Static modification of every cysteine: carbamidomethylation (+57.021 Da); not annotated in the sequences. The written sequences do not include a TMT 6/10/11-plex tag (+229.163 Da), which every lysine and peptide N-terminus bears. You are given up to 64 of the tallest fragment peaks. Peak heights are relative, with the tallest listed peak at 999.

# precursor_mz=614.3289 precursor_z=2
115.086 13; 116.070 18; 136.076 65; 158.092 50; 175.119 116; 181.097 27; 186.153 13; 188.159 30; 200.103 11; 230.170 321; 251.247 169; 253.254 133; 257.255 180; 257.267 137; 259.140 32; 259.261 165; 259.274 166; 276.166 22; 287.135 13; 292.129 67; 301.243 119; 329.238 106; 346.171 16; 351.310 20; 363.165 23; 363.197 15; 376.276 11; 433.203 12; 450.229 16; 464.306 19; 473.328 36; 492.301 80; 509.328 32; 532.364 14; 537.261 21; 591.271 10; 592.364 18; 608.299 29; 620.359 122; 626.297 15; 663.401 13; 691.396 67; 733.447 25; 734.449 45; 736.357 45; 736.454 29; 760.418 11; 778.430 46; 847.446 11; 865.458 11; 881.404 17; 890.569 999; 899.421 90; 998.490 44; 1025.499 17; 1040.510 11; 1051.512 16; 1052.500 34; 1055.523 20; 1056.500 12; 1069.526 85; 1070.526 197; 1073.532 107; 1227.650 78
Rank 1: VYQASSSTR
P(correct): 99%
Next best: none close
Elemental formula: C49[13C]4H87N14[15N]O18
Matched intensity: 36%
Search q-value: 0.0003
Protein's organism: Mytilus galloprovincialis
Neutral mass: 1226.643 Da
Order taken from the database: none
What each peak is: immonium Y (136.076); y1-NH3+ (158.092); y1+ (175.119); tag ion (230.170); y2-NH3+ (259.140); y2+ (276.166); internal-QAS (287.135); a1+ (301.243); b1+ (329.238); y3-NH3+ (346.171); internal-YQA (363.165); y3+ (363.197); y4-NH3+ (433.203); y4+ (450.229); a2+ (464.306); b2+ (492.301); y5+ (537.261); y6-NH3+ (591.271); a3+ (592.364); y6+ (608.299); b3+ (620.359); a4+ (663.401); b4+ (691.396); y7+ (736.357); b5-H2O+ (760.418); b5+ (778.430); b6-H2O+ (847.446); b6+ (865.458); y8-H2O+ (881.404); y8+ (899.421); precursor+ (1227.650)

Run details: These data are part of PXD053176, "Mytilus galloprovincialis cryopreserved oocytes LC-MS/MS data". Source species: Mytilus galloprovincialis. Proteolysis: trypsin. Mass spectrometer: LTQ Orbitrap Elite.